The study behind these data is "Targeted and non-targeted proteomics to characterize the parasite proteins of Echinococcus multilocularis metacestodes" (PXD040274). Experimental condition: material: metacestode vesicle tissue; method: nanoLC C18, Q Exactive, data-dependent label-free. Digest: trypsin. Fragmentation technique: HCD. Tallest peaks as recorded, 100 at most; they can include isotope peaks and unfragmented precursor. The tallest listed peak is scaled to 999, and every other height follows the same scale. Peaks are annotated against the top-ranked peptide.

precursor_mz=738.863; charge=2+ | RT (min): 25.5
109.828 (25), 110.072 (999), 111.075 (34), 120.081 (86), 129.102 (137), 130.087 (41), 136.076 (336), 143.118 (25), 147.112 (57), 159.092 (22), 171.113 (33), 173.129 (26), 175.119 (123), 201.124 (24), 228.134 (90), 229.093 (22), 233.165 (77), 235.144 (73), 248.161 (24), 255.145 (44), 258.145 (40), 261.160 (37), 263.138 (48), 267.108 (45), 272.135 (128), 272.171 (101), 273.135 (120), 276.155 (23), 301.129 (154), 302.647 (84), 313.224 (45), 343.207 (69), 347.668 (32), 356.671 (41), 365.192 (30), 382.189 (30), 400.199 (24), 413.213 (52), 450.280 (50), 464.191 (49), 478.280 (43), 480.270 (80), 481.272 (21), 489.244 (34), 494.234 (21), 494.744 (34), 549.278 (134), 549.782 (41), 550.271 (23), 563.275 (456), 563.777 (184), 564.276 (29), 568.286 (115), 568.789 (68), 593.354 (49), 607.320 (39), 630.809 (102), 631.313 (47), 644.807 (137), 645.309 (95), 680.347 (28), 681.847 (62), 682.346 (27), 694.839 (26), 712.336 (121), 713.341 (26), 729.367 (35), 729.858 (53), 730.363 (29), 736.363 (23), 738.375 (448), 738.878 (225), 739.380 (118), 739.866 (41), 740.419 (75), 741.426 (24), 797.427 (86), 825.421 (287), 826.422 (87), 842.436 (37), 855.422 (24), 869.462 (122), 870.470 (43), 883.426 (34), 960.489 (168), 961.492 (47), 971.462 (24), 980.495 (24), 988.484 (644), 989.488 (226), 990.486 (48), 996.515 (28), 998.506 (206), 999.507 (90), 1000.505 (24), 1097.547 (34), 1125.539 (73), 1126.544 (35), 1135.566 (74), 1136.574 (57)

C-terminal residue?
A, alanine.

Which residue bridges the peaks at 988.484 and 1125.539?
Gap 137.055: histidine (H), residue mass 137.059.

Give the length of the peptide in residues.
13 residues long.

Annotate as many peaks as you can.
489.244 [y(4)]; 272.135 [b(2)]; 712.336 [b(7)]; 356.671 [b(7)(2+)]; 825.421 [b(8)]; 413.213 [b(8)(2+)]; 988.484 [b(9)]; 494.744 [b(9)(2+)]; 1125.539 [b(10)]; 563.275 [b(10)(2+)]; 644.807 [b(11)(2+)]; 347.668 [b(7)-18(2+)]; 971.462 [b(9)-17]; 797.427 [a(8)]; 960.489 [a(9)]; 1097.547 [a(10)]; 729.858 [prec-18(2+)]; 235.144 [int YV-28]; 263.138 [int YV]; 273.135 [int YH-28]; 301.129 [int YH]; 400.199 [int HYV]; 464.191 [int YHY]; 110.072 [immonium H]; 136.076 [immonium Y]; 111.075 [immonium H M+1]; 563.777 [b(10)(2+) M+1]; 564.276 [b(10)(2+) M+2]; 645.309 [b(11)(2+) M+1]; 713.341 [b(7) M+1]; 730.363 [prec-18(2+) M+1]; 826.422 [b(8) M+1]; 961.492 [a(9) M+1]; 989.488 [b(9) M+1]; 990.486 [b(9) M+2]; 1126.544 [b(10) M+1]

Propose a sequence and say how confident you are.
RDPANSAIYHYVA
Chance of being right: 0.99
Alternatives: none close
Likely interfering peptide: IGGLHEEFIHAPR [z=2] - 171.113 [b(2)]; 175.119 [y(1)]; 228.134 [b(3)]; 272.171 [y(2)]; 343.207 [y(3)]; 478.280 [b(5)]; 480.270 [y(4)]; 593.354 [y(5)]; 607.320 [b(6)]; 736.363 [b(7)]; 740.419 [y(6)]; 869.462 [y(7)]; 883.426 [b(8)]; 996.515 [b(9)]; 998.506 [y(8)]; 1135.566 [y(9)]